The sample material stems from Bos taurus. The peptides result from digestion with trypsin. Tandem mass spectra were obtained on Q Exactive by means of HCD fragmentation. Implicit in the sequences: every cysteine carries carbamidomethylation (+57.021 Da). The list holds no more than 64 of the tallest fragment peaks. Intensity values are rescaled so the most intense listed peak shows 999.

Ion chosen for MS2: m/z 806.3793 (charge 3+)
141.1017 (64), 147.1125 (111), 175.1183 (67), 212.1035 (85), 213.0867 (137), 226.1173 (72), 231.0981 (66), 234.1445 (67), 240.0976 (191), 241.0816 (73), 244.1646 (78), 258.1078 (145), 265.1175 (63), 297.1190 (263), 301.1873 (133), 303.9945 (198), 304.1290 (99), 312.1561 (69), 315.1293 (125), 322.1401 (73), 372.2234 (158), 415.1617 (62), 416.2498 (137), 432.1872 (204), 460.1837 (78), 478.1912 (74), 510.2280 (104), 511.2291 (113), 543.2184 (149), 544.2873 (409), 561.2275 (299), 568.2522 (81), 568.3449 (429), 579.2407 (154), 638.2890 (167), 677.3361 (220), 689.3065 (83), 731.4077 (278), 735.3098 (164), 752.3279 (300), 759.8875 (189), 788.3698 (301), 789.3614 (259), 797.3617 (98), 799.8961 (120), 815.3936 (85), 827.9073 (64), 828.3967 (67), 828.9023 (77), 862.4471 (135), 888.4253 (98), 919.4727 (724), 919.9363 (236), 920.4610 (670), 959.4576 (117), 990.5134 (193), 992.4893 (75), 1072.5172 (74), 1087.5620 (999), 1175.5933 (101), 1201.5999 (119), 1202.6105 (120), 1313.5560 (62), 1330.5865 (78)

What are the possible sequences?
EQGYTPSGPGNQNPAGMYPVAGPK (high, 99%)

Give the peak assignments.
y1 = 147.1125, int(NP) = 212.1035, int(PAG) = 226.1173, b2-H2O = 240.0976, b2-NH3 = 241.0816, y2 = 244.1646, b2 = 258.1078, int(YT) = 265.1175, b3-H2O = 297.1190, y3 = 301.1873, int(GYT-H2O) = 304.1290, b3 = 315.1293, int(GYT) = 322.1401, y4 = 372.2234, b4-H2O = 460.1837, b4 = 478.1912, int(PSGPGN) = 510.2280, int(PGNQN) = 511.2291, y11++ = 544.2873, b5-H2O = 561.2275, y6 = 568.3449, b5 = 579.2407, y7 = 731.4077, y17++ = 827.9073, y8 = 862.4471, y9 = 919.4727, y19++ = 919.9363, y10 = 990.5134, y11 = 1087.5620, y12 = 1201.5999, y12 M+1 = 1202.6105, b13-NH3 = 1313.5560

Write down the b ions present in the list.
b2, b3, b4 and b5.

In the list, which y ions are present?
y1, y2, y3, y4, y6, y7, y8, y9, y10, y11, y12, y17 and y19.